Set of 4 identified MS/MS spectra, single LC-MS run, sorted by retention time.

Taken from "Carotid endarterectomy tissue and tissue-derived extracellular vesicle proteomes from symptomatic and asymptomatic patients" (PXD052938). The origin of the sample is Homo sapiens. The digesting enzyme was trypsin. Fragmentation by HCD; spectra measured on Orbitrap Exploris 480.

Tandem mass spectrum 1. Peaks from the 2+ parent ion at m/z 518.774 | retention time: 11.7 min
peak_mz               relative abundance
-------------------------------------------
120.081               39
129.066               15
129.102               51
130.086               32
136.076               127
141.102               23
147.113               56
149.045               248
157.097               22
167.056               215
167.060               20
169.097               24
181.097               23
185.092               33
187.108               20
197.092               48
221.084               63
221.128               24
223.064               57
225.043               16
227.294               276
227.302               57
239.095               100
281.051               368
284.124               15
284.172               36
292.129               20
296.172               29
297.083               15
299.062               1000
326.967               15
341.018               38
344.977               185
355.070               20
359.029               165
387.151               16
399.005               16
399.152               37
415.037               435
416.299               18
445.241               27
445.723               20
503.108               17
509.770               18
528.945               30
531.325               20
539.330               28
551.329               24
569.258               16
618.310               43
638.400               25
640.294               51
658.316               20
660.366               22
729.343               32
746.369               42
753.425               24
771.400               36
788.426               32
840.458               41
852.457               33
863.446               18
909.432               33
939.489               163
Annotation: 147.113 = y1, 416.299 = y3, 531.325 = y4, 660.366 = y5, 788.426 = y6, 445.241 = y7(2+), 445.723 = b7(2+), 129.102 = y1-18, 130.086 = y1-17, 771.400 = y6-17, 221.128 = a2, 509.770 = precursor-18(2+), 120.081 = immonium F
Peptide call: FTQEDLRK
Estimated confidence: 0.90
Formula: C45H73N13O15
Explained intensity: 8%
Backbone bonds with an ion: 6 of 7
Source protein: Chondroitin sulfate proteoglycan 4 (CSPG4, Q6UVK1)
Protein positions: 1081-1088

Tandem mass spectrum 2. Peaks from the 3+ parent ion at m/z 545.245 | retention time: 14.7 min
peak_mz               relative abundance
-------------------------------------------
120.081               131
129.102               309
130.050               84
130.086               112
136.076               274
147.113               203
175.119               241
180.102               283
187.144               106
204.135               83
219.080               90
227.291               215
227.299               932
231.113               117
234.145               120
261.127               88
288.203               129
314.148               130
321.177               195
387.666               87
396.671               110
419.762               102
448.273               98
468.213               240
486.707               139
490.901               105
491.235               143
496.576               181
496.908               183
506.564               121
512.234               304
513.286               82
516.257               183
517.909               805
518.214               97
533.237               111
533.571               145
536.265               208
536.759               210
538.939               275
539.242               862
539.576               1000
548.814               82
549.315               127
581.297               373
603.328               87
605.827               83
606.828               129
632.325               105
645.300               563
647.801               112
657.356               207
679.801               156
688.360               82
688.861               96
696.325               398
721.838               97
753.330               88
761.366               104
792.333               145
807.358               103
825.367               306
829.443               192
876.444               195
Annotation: 147.113 = y1, 234.145 = y2, 321.177 = y3, 468.213 = y4, 581.297 = y5, 696.325 = y6, 825.367 = y7, 486.707 = y8(2+), 679.801 = y11(2+), 753.330 = y12(2+), 129.102 = y1-18, 130.086 = y1-17, 632.325 = y6-64, 761.366 = y7-64, 807.358 = y7-18, 647.801 = y11-64(2+), 516.257 = b4-17, 645.300 = b5-17, 792.333 = b6-17, 396.671 = b6-17(2+), 518.214 = b8-18(2+), 539.242 = precursor-18(3+), 539.576 = precursor-17(3+), 261.127 = int LM(+15.99), 120.081 = immonium F
Peptide call: QFRTEM(+15.99)EDLM(+15.99)SSK
Estimated confidence: 0.99
Formula: C66H108N18O26S2
Explained intensity: 46%
Backbone bonds with an ion: 10 of 12
Source protein: Myosin-9 (MYH9, P35579)
Protein positions: 1501-1513

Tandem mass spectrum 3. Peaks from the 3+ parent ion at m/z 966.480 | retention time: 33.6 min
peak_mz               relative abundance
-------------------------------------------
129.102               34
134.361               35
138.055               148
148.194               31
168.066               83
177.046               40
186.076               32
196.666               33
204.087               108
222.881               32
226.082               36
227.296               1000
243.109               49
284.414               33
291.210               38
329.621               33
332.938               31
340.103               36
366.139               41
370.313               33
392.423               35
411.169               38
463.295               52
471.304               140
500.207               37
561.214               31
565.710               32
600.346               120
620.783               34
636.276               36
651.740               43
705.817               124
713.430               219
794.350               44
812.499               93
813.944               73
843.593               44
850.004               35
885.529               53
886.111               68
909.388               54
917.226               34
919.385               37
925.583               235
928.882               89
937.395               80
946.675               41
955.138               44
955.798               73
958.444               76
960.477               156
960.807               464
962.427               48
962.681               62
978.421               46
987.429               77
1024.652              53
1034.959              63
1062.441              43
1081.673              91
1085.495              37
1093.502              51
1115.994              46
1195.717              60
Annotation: 471.304 = y4, 600.346 = y5, 713.430 = y6, 812.499 = y7, 925.583 = y8, 463.295 = y8(2+), 1024.652 = y9, 1081.673 = y10, 1195.717 = y11, 813.944 = y15(2+), 243.109 = b2, 636.276 = b11(2+), 794.350 = b14(2+), 937.395 = b17(2+), 129.102 = y1-18, 226.082 = b2-17, 928.882 = b17-17(2+), 978.421 = b18-17(2+), 1034.959 = b19-17(2+), 960.477 = precursor-18(3+), 960.807 = precursor-17(3+)
Peptide call: QNPSTREAEEETTNDNGVLVLEPARK
Estimated confidence: 0.90
Formula: C119H197N37O47
Explained intensity: 42%
Backbone bonds with an ion: 11 of 25
Source protein: Cell surface glycoprotein MUC18 (MCAM, P43121)
Protein positions: 287-312

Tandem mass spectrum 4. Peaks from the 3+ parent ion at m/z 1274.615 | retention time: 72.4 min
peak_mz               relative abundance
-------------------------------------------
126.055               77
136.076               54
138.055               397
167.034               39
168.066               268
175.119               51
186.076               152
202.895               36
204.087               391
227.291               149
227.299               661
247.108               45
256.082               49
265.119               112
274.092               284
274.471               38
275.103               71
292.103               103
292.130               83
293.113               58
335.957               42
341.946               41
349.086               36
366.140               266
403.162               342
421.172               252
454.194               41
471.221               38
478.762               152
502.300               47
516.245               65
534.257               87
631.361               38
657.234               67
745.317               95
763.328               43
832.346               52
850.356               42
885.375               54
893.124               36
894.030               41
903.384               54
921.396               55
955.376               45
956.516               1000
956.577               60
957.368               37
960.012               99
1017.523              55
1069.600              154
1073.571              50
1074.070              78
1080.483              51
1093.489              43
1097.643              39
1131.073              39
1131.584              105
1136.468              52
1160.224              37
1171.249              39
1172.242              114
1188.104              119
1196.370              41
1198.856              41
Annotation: 175.119 = y1, 502.300 = y4, 956.516 = y8, 478.762 = y8(2+), 1069.600 = y9, 1073.571 = y18(2+), 1131.073 = y19(2+), 1188.104 = y20(2+), 293.113 = b2, 421.172 = b3, 534.257 = b4, 763.328 = b6, 850.356 = b7, 921.396 = b8, 275.103 = b2-18, 403.162 = b3-18, 516.245 = b4-18, 745.317 = b6-18, 832.346 = b7-18, 903.384 = b8-18, 265.119 = a2, 292.130 = int YQ, 471.221 = int QLND, 136.076 = immonium Y, 1074.070 = y18(2+)+i
Peptide call: EYQLNDSASYYLNDLDRISQSNYIPTQQDVLR
Estimated confidence: 0.90
Formula: C166H253N45O59
Explained intensity: 43%
Backbone bonds with an ion: 13 of 31
Source protein: Guanine nucleotide-binding protein G(i) subunit alpha-3 (GNAI3, P08754)
Protein positions: 145-176